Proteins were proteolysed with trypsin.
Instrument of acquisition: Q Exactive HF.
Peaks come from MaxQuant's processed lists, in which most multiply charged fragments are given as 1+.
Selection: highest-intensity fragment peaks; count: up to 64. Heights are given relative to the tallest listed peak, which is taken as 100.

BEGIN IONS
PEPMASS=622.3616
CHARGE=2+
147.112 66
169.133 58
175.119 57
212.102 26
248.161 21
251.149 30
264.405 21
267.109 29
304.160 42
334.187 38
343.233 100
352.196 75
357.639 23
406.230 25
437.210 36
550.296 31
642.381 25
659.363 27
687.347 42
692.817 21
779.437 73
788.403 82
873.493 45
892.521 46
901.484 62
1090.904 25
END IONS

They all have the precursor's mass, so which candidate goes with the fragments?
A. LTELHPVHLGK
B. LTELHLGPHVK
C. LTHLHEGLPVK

Option C, LTHLHEGLPVK.

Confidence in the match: 0.99
Matched peaks: 147.112 = y1, 251.149 = int(HL), 267.109 = int(HE), 334.187 = b3-H2O, 343.233 = y3, 352.196 = b3, 437.210 = int(LHEG), 642.381 = y6, 779.437 = y7, 788.403 = b7, 873.493 = a8, 892.521 = y8, 901.484 = b8